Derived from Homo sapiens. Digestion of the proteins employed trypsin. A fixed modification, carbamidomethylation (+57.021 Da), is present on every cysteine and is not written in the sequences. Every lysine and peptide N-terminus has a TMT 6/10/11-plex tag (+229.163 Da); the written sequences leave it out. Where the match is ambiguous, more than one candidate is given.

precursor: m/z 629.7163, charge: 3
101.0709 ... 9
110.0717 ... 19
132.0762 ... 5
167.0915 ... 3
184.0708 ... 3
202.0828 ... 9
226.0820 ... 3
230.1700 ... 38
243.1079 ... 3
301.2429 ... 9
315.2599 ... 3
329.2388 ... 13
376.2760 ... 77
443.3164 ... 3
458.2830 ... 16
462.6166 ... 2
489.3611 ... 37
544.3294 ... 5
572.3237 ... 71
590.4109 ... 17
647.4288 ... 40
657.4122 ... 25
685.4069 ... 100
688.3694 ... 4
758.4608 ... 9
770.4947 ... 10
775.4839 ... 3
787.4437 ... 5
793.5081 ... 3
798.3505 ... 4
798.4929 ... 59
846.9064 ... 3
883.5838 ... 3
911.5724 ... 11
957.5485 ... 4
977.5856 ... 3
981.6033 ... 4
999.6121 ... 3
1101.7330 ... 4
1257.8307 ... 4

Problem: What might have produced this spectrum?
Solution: VENLLLSNQGTIK (very high)

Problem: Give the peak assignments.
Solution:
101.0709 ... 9 [imm(Q)]
110.0717 ... 19 [?]
132.0762 ... 5 [?]
167.0915 ... 3 [?]
184.0708 ... 3 [internal SN-H2O]
202.0828 ... 9 [internal SN]
226.0820 ... 3 [?]
230.1700 ... 38 [whole tag]
243.1079 ... 3 [internal NQ]
301.2429 ... 9 [a1]
315.2599 ... 3 [?]
329.2388 ... 13 [b1]
376.2760 ... 77 [y1]
443.3164 ... 3 [?]
458.2830 ... 16 [b2]
462.6166 ... 2 [?]
489.3611 ... 37 [y2]
544.3294 ... 5 [a3]
572.3237 ... 71 [b3]
590.4109 ... 17 [y3]
647.4288 ... 40 [y4]
657.4122 ... 25 [a4]
685.4069 ... 100 [b4]
688.3694 ... 4 [?]
758.4608 ... 9 [y5-NH3]
770.4947 ... 10 [a5]
775.4839 ... 3 [y5]
787.4437 ... 5 [?]
793.5081 ... 3 [?]
798.3505 ... 4 [?]
798.4929 ... 59 [b5]
846.9064 ... 3 [?]
883.5838 ... 3 [a6]
911.5724 ... 11 [b6]
957.5485 ... 4 [?]
977.5856 ... 3 [?]
981.6033 ... 4 [?]
999.6121 ... 3 [?]
1101.7330 ... 4 [?]
1257.8307 ... 4 [?]

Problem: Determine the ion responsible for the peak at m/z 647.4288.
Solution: The ion at m/z 647.4288 is y4, corresponding to the last 4 residues (GTIK), charge 1+.

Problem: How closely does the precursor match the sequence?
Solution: By calculation the m/z is 629.7154, which means an error of +1.5 ppm.